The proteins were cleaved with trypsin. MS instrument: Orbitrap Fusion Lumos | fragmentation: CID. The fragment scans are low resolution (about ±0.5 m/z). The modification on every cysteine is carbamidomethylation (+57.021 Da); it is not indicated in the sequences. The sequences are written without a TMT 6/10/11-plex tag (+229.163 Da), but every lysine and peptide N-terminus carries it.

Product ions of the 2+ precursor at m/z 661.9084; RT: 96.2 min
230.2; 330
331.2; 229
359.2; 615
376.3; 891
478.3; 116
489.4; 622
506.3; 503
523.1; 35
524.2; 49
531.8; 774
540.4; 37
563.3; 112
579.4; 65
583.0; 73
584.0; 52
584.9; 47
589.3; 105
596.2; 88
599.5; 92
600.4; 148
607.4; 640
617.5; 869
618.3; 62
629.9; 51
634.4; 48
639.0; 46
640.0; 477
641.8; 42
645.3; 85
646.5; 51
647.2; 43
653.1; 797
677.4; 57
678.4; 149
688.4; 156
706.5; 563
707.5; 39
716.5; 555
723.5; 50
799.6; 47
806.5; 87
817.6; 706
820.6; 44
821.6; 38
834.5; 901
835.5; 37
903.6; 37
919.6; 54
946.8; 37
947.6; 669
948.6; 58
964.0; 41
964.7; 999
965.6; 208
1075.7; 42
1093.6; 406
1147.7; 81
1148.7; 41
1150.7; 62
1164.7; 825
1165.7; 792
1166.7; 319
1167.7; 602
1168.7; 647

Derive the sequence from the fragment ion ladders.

A neutral mass of 1321.802 Da follows from the precursor at m/z 661.9084 with charge 2+.

y series read C-terminus first; origin at water plus a proton (19.018):
y1 376.3: +357.3 = K(+229.16)
y2 489.4: +113.1 = L/I
y3 617.5: +128.1 = Q
y4 716.5: +99.0 = V
y5 817.6: +101.1 = T
y6 964.7: +147.1 = F
How far from the last y ion to MH+? 358.1 = E with the terminal +229.16

b series (read from the N-terminus; start 1.007, a proton):
b1 359.2: +358.2 = E with the terminal +229.16
b2 506.3: +147.1 = F
b3 607.4: +101.1 = T
b4 706.5: +99.1 = V
b5 834.5: +128.0 = Q
b6 947.6: +113.1 = L/I
Difference between MH+ less water and the last b ion: 357.2 = K(+229.16)

The peptide comes out as EFTVQIK, calculated mass 1321.801 Da. The masses do not tell L from I, so that choice is not read from the ladders.

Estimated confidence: almost certain
Assigned peaks:
| m/z | ion |
|---|---|
| 376.3 | y1 |
| 489.4 | y2 |
| 617.5 | y3 |
| 716.5 | y4 |
| 817.6 | y5 |
| 964.7 | y6 |
| 359.2 | b1 |
| 506.3 | b2 |
| 607.4 | b3 |
| 706.5 | b4 |
| 834.5 | b5 |
| 947.6 | b6 |
| 599.5 | y3-H2O |
| 600.4 | y3-NH3 |
| 799.6 | y5-H2O |
| 589.3 | b3-H2O |
| 688.4 | b4-H2O |
| 331.2 | a1 |
| 478.3 | a2 |
| 579.4 | a3 |
| 678.4 | a4 |
| 806.5 | a5 |
| 919.6 | a6 |
| 653.1 | prec-H2O(2+) |
| 618.3 | y3 M+1 |
| 707.5 | b4 M+1 |
| 835.5 | b5 M+1 |
| 948.6 | b6 M+1 |
| 965.6 | y6 M+1 |